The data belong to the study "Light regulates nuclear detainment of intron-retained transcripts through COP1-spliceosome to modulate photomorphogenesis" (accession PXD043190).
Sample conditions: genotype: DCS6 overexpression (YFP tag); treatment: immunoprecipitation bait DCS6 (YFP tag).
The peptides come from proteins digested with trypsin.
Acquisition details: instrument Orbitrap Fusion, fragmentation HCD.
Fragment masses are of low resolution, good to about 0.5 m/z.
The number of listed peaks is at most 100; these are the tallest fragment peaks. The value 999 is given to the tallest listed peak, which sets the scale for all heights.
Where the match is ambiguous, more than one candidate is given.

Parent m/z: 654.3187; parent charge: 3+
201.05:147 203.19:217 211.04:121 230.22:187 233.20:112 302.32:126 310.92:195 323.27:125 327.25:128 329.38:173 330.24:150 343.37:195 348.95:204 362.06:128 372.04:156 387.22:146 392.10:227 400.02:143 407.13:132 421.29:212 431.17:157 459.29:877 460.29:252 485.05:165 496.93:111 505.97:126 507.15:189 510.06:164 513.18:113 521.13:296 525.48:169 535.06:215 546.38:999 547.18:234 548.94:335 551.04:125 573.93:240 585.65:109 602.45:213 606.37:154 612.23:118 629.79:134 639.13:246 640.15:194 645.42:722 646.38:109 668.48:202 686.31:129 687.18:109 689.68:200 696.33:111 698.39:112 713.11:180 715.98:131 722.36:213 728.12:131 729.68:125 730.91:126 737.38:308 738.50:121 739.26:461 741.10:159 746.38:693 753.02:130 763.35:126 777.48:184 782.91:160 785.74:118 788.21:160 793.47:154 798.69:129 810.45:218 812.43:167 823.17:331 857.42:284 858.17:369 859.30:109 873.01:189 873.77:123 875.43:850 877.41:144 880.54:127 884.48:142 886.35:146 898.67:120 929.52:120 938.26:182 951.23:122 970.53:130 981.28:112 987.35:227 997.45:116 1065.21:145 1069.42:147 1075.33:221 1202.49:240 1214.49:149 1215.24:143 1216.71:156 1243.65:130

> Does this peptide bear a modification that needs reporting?
None to report.

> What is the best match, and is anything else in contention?
SDVWNHFTVETVSPGSAK - high, 99%

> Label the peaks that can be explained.
b2 at 203.19; y4 at 362.06; y5 at 459.29; y5 M+1 at 460.29; y6 at 546.38; y6 M+1 at 547.18; y7 at 645.42; y7 M+1 at 646.38; y14^2 at 737.38; b6 at 739.26; y8 at 746.38; y9 at 875.43; b7 at 886.35; b8 at 987.35

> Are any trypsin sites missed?
Missed cleavages: none.